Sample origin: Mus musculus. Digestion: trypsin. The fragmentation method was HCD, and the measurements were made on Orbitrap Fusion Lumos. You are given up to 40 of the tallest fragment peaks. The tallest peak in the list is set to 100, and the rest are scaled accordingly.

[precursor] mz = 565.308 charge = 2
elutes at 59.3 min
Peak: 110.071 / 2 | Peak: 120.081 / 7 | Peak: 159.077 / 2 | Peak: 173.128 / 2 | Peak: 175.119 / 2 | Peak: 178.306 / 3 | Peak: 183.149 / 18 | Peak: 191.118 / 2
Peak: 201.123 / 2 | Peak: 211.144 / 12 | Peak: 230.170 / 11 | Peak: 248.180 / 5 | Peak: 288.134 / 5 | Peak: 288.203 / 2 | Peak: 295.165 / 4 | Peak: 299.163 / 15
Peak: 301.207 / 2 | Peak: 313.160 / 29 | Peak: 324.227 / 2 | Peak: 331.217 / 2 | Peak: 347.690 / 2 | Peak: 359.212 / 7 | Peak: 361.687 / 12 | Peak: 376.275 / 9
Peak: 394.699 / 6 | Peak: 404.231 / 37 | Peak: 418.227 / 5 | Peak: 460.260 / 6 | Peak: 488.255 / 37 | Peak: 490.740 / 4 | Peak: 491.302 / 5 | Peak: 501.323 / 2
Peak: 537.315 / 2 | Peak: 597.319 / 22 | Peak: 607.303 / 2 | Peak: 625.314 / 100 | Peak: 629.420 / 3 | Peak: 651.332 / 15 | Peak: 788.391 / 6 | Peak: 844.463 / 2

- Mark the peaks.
  295.165: y2 +LY | 359.212: b1 +(tmt)-E | 488.255: b2 +E | 625.314: b3 +H | 361.687: b4++ +P | 418.227: b5++ +L | 607.303: b3-H2O | 331.217: a1 | 460.260: a2 | 597.319: a3 | 183.149: internal PL-CO | 211.144: internal PL | 324.227: internal PLL | 110.071: imm(H) | 230.170: intact tag

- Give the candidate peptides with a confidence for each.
  (tmt)-EEHPLLY
Assignment confidence: fairly confident

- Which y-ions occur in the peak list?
  y2.

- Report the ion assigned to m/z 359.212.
  m/z 359.212 is assigned as b1, that is, the first residue (E), charge 1+.

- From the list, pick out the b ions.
  b1, b2, b3, b4 and b5.

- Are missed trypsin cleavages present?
  No missed sites.